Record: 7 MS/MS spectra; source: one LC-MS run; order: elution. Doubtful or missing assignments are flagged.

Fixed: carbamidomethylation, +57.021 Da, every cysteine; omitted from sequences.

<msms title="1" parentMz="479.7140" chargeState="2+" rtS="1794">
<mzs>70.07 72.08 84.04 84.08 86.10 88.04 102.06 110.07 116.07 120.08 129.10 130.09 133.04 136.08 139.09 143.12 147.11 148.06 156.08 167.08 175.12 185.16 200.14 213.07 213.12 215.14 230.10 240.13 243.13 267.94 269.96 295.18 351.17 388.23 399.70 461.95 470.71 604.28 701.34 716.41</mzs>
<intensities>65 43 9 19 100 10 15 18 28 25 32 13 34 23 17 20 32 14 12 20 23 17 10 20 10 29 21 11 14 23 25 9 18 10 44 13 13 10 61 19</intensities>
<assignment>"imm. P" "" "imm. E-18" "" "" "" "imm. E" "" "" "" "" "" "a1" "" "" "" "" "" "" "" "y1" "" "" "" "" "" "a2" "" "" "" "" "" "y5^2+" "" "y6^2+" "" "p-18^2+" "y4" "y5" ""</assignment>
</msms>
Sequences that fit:
#1 CPPNWER - 95%
Mods: only the fixed ones; Theoretical neutral mass: 957.4127 Da; Cleavages seen: 4 of 6; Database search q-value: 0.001; Protein match: Uncharacterized protein (PLOB_00001912, A0ABN8Q3T8)

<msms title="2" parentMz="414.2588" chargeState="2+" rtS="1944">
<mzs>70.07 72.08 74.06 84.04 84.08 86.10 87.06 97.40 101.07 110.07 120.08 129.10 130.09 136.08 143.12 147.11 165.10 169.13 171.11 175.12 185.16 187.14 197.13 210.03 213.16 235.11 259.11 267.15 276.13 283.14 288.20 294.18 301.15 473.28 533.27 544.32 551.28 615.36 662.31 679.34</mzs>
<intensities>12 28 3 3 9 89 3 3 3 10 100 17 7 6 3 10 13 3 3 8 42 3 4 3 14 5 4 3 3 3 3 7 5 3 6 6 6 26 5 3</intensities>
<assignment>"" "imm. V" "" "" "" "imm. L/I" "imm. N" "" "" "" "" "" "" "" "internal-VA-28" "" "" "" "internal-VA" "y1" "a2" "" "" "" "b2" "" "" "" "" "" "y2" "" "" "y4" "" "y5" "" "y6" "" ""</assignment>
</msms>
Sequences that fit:
#1 IVAAANLR - 98%
Mods: none; Theoretical neutral mass: 826.5025 Da; Cleavages seen: 5 of 7; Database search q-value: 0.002; Protein match: E1 ubiquitin-activating enzyme (PLOB_00023557, A0ABN8NMJ7)

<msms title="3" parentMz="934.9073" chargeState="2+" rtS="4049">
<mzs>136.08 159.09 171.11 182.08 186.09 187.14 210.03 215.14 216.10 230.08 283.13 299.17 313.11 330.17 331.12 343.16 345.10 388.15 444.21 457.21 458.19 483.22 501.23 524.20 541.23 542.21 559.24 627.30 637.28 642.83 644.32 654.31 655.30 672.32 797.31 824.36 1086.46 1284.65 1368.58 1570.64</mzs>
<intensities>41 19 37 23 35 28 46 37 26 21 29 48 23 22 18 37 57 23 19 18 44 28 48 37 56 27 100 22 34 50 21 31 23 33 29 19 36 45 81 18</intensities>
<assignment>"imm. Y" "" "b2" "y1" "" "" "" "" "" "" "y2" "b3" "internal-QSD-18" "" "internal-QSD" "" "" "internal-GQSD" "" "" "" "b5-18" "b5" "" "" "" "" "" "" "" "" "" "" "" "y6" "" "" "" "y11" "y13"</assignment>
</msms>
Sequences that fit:
#1 LGQSDPTMLEHDFDTY - 90%
Mods: none; Theoretical neutral mass: 1867.7934 Da; Cleavages seen: 6 of 15; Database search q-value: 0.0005

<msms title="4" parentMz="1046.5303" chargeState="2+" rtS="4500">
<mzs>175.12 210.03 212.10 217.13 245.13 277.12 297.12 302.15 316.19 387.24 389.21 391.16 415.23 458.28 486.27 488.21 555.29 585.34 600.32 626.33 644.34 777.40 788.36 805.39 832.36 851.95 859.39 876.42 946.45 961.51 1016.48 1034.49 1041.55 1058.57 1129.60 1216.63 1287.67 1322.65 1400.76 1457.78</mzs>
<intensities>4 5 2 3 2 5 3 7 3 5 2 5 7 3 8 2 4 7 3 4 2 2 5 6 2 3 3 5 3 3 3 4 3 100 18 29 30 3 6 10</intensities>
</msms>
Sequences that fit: not identified

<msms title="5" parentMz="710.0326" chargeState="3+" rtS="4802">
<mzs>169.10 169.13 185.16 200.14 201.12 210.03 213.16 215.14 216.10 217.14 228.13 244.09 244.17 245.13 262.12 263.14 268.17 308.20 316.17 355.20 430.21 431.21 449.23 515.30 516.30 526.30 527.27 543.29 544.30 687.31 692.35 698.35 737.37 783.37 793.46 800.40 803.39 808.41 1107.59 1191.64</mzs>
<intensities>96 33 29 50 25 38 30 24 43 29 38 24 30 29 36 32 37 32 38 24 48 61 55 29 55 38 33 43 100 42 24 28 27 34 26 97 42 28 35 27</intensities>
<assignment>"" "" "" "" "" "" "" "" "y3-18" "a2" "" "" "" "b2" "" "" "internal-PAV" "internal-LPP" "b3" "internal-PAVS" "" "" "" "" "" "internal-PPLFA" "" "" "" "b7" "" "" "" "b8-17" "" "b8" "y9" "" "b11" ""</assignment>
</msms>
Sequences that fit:
#1 LMAEGANLPPLFAPAVSSQGAS - 90%
Mods: none; Theoretical neutral mass: 2127.0670 Da; Cleavages seen: 6 of 21; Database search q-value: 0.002; Protein match: Xaa-Pro dipeptidase (PLOB_00024203, A0ABN8NSY1)

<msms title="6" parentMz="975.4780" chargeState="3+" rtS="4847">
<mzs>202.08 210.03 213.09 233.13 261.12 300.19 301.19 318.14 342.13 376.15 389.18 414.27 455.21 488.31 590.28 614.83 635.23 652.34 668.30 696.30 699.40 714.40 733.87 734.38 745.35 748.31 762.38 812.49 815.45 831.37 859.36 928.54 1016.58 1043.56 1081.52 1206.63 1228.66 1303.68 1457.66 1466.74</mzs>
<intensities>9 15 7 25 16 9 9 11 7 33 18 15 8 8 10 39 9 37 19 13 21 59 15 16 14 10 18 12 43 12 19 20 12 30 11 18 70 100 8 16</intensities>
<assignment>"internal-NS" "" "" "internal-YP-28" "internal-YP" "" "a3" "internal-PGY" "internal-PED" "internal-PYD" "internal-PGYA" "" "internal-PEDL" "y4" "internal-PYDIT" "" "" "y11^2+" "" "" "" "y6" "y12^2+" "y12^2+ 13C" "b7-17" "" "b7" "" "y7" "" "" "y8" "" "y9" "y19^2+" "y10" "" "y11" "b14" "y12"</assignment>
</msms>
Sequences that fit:
#1 ITNSFAQPGYASGYYPYDITPEDLIK as its M+1 isotope - 90%
Mods: none; Theoretical neutral mass: 2922.3964 Da; Cleavages seen: 9 of 25; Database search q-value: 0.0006; Protein match: Uncharacterized protein (PLOB_00043149, A0ABN8PFT1)

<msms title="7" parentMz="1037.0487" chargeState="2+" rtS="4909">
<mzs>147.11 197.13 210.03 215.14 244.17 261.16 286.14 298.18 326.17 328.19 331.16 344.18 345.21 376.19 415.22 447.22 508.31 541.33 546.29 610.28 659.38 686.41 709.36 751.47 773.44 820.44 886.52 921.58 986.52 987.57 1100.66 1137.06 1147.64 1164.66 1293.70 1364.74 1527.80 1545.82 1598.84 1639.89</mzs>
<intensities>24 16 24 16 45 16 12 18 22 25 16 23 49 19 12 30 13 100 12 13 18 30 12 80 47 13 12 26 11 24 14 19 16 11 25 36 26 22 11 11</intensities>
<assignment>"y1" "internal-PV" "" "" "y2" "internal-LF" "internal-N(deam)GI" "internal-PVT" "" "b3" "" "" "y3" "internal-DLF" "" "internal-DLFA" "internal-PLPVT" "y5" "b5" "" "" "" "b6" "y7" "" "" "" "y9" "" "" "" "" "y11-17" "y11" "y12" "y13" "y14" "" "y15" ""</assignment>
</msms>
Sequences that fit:
#1 VDLFAYAEQN(deam)GIPLPVTPK - 98%
Mods: deamidation on N10; Theoretical neutral mass: 2072.0830 Da; Cleavages seen: 12 of 18; Protein match: argininosuccinate synthase (PLOB_00000660, A0ABN8N4B7)

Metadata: Species of origin: Porites lobata. Cleaved with trypsin. Tandem mass spectra were obtained on Q Exactive by means of HCD fragmentation.